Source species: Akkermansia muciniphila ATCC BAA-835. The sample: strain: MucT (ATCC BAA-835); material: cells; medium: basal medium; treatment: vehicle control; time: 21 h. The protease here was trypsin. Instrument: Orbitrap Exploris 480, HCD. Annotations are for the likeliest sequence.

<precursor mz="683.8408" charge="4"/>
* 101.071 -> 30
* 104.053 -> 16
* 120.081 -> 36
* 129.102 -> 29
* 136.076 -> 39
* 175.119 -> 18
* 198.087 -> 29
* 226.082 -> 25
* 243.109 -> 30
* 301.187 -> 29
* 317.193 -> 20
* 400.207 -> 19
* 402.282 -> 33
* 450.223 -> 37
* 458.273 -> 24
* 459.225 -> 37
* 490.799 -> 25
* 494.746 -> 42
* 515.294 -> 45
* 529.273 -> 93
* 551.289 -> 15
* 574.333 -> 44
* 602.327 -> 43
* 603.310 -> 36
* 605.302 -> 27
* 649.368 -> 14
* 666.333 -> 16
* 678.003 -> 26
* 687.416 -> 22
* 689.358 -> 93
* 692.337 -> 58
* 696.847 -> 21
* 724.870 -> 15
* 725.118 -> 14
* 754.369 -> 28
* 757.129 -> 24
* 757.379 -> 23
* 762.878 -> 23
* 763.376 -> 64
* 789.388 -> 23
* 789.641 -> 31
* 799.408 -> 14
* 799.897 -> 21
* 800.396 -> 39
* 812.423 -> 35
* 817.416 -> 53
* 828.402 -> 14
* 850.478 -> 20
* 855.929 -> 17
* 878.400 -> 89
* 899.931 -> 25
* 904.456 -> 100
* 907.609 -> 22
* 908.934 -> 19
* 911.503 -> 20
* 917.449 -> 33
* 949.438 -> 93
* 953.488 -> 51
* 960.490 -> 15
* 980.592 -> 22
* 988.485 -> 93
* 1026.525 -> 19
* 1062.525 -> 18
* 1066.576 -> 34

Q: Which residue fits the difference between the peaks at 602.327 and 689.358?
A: For a gap of 87.031, the match is serine (S), with residue mass 87.032.

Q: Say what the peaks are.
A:
  689.358 y(7)
  817.416 y(8)
  515.294 y(5)
  602.327 y(6)
  800.396 y(8)-NH3
  136.076 Imm-Y
  812.423 b(7)
  101.071 Imm-Q
  899.931 b(16)-H2O^2
  458.273 y(4)
  799.897 b(14)^2
  911.503 b(8)
  400.207 y(8)-H2O^2
  1026.525 b(9)
  908.934 b(16)^2
  175.119 y(1)
  104.053 Imm-M
  649.368 b(6)
  799.408 y(8)-H2O

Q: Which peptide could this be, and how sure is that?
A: LVIHDAYVDKPMSEMSVQSSGPVSR - 99%
Probable second peptide in the scan: LRDGYPGSAALADAYPDAAR [z=3] - y(3) 317.193, y(5) 529.273, b(5) 605.302, y(6) 692.337, y(7) 763.376, y(8) 878.400, b(9) 917.449, y(9) 949.438, b(10) 988.485, y(10) 1062.525